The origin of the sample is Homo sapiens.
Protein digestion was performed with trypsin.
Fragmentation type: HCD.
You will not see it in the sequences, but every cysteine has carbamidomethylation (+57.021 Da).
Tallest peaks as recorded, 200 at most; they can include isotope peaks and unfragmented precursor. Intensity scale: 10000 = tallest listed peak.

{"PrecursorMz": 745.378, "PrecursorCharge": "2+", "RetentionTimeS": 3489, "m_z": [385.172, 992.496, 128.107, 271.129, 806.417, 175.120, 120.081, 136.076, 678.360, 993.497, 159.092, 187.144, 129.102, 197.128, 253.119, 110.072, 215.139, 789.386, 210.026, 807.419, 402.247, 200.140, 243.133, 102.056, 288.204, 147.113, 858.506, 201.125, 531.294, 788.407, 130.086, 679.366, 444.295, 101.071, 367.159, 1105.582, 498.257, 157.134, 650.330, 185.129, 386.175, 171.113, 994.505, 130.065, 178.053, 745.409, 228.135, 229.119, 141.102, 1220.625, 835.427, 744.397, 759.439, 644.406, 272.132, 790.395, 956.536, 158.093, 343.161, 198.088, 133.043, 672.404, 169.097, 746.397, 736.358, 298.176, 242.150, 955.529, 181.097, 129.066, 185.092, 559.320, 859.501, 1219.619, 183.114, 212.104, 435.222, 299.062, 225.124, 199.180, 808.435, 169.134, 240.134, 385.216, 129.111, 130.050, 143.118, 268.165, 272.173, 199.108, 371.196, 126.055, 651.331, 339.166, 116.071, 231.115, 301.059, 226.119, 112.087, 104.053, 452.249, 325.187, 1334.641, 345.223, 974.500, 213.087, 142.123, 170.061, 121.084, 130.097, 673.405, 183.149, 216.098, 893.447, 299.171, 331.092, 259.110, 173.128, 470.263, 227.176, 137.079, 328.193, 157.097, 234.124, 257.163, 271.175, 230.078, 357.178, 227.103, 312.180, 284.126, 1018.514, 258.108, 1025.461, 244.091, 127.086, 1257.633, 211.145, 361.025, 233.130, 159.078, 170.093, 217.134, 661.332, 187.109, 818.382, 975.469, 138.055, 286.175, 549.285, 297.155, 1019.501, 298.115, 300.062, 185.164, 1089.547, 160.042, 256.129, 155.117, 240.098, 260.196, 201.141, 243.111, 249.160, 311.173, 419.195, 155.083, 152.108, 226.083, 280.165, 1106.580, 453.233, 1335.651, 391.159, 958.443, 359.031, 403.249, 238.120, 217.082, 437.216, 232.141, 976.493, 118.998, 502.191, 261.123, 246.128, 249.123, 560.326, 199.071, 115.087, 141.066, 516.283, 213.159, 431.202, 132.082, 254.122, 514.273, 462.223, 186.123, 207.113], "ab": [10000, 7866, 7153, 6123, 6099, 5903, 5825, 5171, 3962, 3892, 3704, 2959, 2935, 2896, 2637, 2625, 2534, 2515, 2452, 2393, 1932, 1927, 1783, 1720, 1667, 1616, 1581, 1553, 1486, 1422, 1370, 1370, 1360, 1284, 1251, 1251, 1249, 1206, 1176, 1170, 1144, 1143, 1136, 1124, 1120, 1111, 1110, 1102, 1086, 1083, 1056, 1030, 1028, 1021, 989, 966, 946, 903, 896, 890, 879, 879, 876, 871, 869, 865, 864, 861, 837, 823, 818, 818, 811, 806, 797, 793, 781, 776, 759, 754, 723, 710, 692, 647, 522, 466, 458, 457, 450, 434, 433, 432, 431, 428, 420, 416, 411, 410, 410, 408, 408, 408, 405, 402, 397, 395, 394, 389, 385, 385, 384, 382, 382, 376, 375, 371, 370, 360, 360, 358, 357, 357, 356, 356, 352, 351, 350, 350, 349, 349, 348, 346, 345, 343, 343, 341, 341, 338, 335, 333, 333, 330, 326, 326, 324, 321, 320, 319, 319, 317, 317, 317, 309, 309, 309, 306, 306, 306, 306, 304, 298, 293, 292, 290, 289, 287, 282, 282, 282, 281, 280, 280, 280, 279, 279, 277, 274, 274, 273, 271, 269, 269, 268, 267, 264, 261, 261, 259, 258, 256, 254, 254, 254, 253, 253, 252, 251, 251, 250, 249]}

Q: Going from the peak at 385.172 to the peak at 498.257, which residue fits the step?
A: The gap amounts to 113.085; the matching residue is leucine or isoleucine (L/I) at residue mass 113.084.

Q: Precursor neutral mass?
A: Applying (m/z − 1.00728) × 2 yields 1488.741 Da.

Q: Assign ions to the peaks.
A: 101.07 -> imm Q; 102.06 -> imm E; 112.09 -> imm R-NH3; 120.08 -> imm F; 121.08 -> imm F isotope; 128.11 -> a1; 129.11 -> a1 isotope; 158.09 -> y1-NH3; 159.09 -> imm W; 175.12 -> y1; 200.14 -> internal-NL-CO; 201.14 -> internal-NL-CO isotope; 216.10 -> internal-EN-CO; 226.08 -> internal-EN-H2O; 228.14 -> internal-NL; 230.08 -> internal-DN; 243.13 -> a2; 244.09 -> internal-EN; 253.12 -> b2-H2O; 254.12 -> b2-H2O isotope; 271.13 -> b2; 271.18 -> y2-NH3; 272.13 -> b2 isotope; 288.20 -> y2; 343.16 -> internal-DNL; 357.18 -> a3; 367.16 -> b3-H2O; 385.17 -> b3; 385.22 -> y3-NH3; 386.18 -> b3 isotope; 402.25 -> y3; 403.25 -> y3 isotope; 470.26 -> a4; 498.26 -> b4; 531.29 -> y4; 661.33 -> y5-NH3; 678.36 -> y5; 679.37 -> y5 isotope; 788.41 -> y6-H2O; 789.39 -> y6-NH3; 790.40 -> y6-NH3 isotope; 806.42 -> y6; 807.42 -> y6 isotope; 975.47 -> y7-NH3; 992.50 -> y7; 993.50 -> y7 isotope; 994.51 -> y7 2nd isotope; 1105.58 -> y8; 1106.58 -> y8 isotope; 1219.62 -> y9; 1220.63 -> y9 isotope; 1334.64 -> y10; 1335.65 -> y10 isotope

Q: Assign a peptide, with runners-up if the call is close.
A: [Acetyl]-IDNLWQFENLR, probability 99%